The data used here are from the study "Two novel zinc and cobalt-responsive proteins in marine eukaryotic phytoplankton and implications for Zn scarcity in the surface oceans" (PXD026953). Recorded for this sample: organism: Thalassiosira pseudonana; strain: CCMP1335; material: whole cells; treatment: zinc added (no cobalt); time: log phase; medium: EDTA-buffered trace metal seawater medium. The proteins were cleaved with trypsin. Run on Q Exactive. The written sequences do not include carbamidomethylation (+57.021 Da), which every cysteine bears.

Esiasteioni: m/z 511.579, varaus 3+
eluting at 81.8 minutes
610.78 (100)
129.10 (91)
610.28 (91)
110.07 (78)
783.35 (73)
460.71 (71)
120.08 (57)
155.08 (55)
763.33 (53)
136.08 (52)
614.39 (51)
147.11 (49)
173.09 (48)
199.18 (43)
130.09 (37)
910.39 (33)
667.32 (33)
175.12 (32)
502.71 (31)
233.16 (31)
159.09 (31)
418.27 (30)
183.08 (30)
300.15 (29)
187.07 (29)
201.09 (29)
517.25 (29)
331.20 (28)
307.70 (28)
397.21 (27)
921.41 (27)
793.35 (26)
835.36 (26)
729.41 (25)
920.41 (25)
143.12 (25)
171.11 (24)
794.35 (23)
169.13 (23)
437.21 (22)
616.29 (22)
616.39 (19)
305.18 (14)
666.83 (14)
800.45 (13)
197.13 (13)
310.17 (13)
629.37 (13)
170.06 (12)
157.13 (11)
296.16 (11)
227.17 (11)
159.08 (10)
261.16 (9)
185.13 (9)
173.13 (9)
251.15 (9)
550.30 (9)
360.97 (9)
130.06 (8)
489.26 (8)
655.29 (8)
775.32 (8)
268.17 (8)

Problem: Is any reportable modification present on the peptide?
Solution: None.

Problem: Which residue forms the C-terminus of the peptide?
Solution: K = lysine.

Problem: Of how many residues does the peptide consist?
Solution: Its length is 14 residues.

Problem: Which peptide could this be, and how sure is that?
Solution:
1. EALGEIHGAEESYK, firm

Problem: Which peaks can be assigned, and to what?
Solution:
110.07  H immonium
129.10  y(1)-H2O
130.09  y(1)-NH3
136.08  Y immonium
147.11  y(1)
173.09  a(2)
183.08  b(2)-H2O
201.09  b(2)
296.16  b(3)-H2O
300.15  int LGE
310.17  y(2)
397.21  y(3)
437.21  int GEIH
460.71  y(8)++
517.25  y(9)++
610.28  y(11)++
610.78  y(11)++ isotope
655.29  y(5)
666.83  y(12)++
783.35  y(7)
920.41  y(8)
921.41  y(8) isotope
Further peaks fit a co-eluting peptide: VDKDGTIADPVLGTK/3 at m/z 510.28, with y(3) 305.18, y(4) 418.27, y(6) 614.39, b(6) 616.29, y(8) 800.45